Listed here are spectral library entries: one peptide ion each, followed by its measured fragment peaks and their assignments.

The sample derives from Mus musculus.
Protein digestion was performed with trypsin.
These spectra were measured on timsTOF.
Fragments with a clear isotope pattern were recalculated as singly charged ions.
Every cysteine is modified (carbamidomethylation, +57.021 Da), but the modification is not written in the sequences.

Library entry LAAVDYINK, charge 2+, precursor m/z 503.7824
70.066=13%
72.082=18% "imm V"
74.061=4%
84.045=7%
84.081=10% "imm K-NH3"
86.097=100% "imm L/I"
87.056=1% "imm N"
101.071=6%
102.056=6%
110.072=7%
115.087=2% "AA-CO internal"
120.081=14%
127.087=2%
129.103=17% "y1-H2O"
130.065=1%
130.087=4% "y1-NH3"
136.076=14% "imm Y"
141.102=3%
143.081=2% "AA internal"
143.118=23% "AV-CO internal"
147.113=9% "y1"
155.118=1%
157.134=32% "a2"
159.113=2%
169.097=1%
171.113=4% "AV internal"
173.129=3%
175.119=4%
183.113=8%
185.092=1%
185.129=26% "b2"
187.108=6%
201.123=11%
214.155=5%
226.118=2%
230.114=2%
231.170=1%
233.165=1%
235.107=1%
240.136=2%
242.150=2% "AAV internal"
244.129=3% "y2-NH3"
244.166=7%
249.159=1%
254.150=3%
255.154=4%
256.166=6% "b3"
261.156=14% "y2"
272.160=2%
273.163=3%
279.098=3% "DY internal"
286.140=4% "AVD internal"
325.223=1%
326.227=7%
354.221=3%
374.239=6% "y3"
421.209=2%
449.202=3% "AVDY internal"
537.303=4% "y4"
582.841=2%
652.332=6% "y5"
751.397=5% "y6"
822.434=14% "y7"
893.473=7% "y8"
Estimated probability: 0.99